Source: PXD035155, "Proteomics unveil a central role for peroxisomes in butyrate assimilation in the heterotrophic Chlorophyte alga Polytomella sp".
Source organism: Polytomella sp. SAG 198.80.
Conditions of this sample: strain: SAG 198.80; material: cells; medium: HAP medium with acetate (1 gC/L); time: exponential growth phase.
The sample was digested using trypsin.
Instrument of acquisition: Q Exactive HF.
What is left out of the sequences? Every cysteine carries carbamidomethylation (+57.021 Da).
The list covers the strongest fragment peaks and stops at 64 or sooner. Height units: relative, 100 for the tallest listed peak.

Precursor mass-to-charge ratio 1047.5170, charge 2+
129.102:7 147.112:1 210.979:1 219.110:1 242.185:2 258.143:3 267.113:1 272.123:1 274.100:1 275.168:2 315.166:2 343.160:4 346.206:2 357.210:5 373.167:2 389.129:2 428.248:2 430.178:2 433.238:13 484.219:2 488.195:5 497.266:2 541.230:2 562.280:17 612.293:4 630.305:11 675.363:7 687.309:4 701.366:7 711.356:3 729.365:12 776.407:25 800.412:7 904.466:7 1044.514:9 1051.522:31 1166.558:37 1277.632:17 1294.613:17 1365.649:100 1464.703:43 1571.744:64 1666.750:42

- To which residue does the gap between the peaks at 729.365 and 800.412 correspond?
  Gap: 71.047 | Match: alanine (A) | Residue mass: 71.037

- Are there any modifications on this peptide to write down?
  None to report.

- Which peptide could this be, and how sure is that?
  * LKDASDVAQDFQTLESAQK - 99%

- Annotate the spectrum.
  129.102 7 y1-H2O
147.112 1 y1
210.979 1 ?
219.110 1 ?
242.185 2 b2
258.143 3 y2-NH3
267.113 1 ?
272.123 1 ?
274.100 1 DAS internal
275.168 2 y2
315.166 2 KDA internal
343.160 4 ?
346.206 2 y3
357.210 5 b3
373.167 2 ASDV internal
389.129 2 DASD internal
428.248 2 b4
430.178 2 ?
433.238 13 y4
484.219 2 ?
488.195 5 ?
497.266 2 b5-H2O
541.230 2 ?
562.280 17 y5
612.293 4 b6-H2O
630.305 11 b6
675.363 7 y6
687.309 4 ?
701.366 7 ?
711.356 3 b7-H2O
729.365 12 b7
776.407 25 y7
800.412 7 b8
904.466 7 y8
1044.514 9 ?
1051.522 31 y9
1166.558 37 y10
1277.632 17 ?
1294.613 17 y11
1365.649 100 y12
1464.703 43 ?
1571.744 64 ?
1666.750 42 ?

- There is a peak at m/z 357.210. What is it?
  m/z 357.210 is assigned as b3, that is, the first 3 residues (LKD), charge 1+.

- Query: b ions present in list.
  b2, b3, b4, b6, b7 and b8.